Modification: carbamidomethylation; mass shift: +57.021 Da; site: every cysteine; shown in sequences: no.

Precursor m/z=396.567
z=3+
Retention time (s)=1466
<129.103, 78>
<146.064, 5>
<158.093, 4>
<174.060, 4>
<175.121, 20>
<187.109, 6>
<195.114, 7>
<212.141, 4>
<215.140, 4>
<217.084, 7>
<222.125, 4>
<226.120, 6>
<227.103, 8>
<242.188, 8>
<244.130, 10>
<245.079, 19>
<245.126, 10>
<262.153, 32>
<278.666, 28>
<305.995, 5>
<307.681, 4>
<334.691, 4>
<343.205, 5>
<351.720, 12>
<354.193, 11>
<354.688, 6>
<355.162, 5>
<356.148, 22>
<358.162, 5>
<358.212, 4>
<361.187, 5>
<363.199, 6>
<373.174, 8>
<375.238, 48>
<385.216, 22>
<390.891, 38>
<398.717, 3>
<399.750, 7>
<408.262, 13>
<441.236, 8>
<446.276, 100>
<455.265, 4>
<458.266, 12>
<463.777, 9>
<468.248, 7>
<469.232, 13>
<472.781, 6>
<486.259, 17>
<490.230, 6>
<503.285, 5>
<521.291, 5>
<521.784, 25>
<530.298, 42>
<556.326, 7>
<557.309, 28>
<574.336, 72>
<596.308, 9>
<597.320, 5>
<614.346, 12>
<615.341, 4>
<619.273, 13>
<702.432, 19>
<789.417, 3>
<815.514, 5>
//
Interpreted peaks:
175.121  y1 +R
262.153  y2 +S
375.238  y3 +L
446.276  y4 +A
574.336  y5 +Q
702.432  y6 +K
351.720  y6++
815.514  y7 +I
408.262  y7++
472.781  y8++ +E
530.298  y9++ +D
244.130  b2 +KD
373.174  b3 +E
486.259  b4 +I
307.681  b5++ +K
463.777  b8++ +QAL
158.093  y1-NH3
245.126  y2-NH3
358.212  y3-NH3
556.326  y5-H2O
557.309  y5-NH3
278.666  y5-H2O++
343.205  y6-NH3++
399.750  y7-NH3++
521.291  y9-H2O++
521.784  y9-NH3++
226.120  b2-H2O
227.103  b2-NH3
355.162  b3-H2O
356.148  b3-NH3
468.248  b4-H2O
469.232  b4-NH3
363.199  b6-NH3++
398.717  b7-NH3++
458.266  a4
390.891  parent-NH3+++
217.084  int(DE-CO)
242.188  int(IK)
245.079  int(DE)
358.162  int(DEI)
Proposed peptides:
* KDEIKQALSR (confidence 99%)
Modified residues: none | Calculated monoisotopic mass: 1186.6670 Da | Matched intensity: 75% | Bond coverage: 9 of 9 | From protein: COMM domain-containing protein 8 (COMMD8, Q9NX08) | Protein's organism: Homo sapiens | Neutral mass: 1186.679 Da | Order taken from the database: none

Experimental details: The sample was prepared from Homo sapiens. Cleavage enzyme: trypsin. Fragmentation type: HCD.